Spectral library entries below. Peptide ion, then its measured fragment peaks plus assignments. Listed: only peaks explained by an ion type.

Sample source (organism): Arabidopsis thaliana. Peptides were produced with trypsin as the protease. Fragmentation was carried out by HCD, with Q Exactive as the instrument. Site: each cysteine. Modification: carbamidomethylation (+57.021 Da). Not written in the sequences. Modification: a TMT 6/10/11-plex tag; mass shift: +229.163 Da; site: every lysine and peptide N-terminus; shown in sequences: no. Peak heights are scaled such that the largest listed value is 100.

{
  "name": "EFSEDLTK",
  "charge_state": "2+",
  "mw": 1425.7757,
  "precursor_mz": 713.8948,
  "peakList": [[230.170, 70, "whole tag"], [331.216, 22, "a1"], [359.212, 53, "b1"], [376.275, 37, "y1"], [477.324, 24, "y2"], [478.287, 7, "a2"], [506.278, 22, "b2"], [565.316, 5, "a3"], [572.394, 3, "y3-H2O"], [590.406, 57, "y3"], [593.313, 13, "b3"], [694.365, 5, "a4"], [704.891, 20, "precursor-H2O(2+)"], [722.356, 15, "b4"], [834.476, 9, "y5"], [837.381, 100, "b5"], [921.508, 29, "y6"], [950.466, 23, "b6"], [1023.524, 3, "a7"], [1033.508, 4, "b7-H2O"], [1051.518, 21, "b7"], [1068.573, 43, "y7"]]
}
Confidence in the match: 0.99

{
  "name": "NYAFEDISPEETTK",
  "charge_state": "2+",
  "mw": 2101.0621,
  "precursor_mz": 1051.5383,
  "peakList": [[230.170, 61, "whole tag"], [316.217, 9, "a1"], [344.212, 49, "b1"], [356.143, 4, "internal PEE"], [376.275, 31, "y1"], [477.323, 23, "y2"], [479.280, 23, "a2"], [507.276, 44, "b2"], [550.318, 9, "a3"], [578.314, 44, "b3"], [689.403, 4, "y4-H2O"], [697.388, 9, "a4"], [707.414, 20, "y4"], [725.381, 28, "b4"], [826.433, 6, "a5"], [836.454, 5, "y5"], [854.424, 27, "b5"], [915.497, 4, "y6-H2O"], [933.509, 77, "y6"], [951.435, 3, "b6-H2O"], [969.451, 100, "b6"], [1002.524, 3, "y7-H2O"], [1020.539, 54, "y7"], [1042.533, 21, "precursor-H2O(2+)"], [1043.031, 32, "precursor-NH3(2+)"], [1054.541, 5, "a7"], [1082.534, 30, "b7"], [1133.623, 33, "y8"], [1151.553, 6, "b8-H2O"], [1169.567, 29, "b8"], [1248.649, 16, "y9"], [1377.697, 9, "y10"], [1395.670, 4, "b10"]]
}
Confidence in the match: 0.99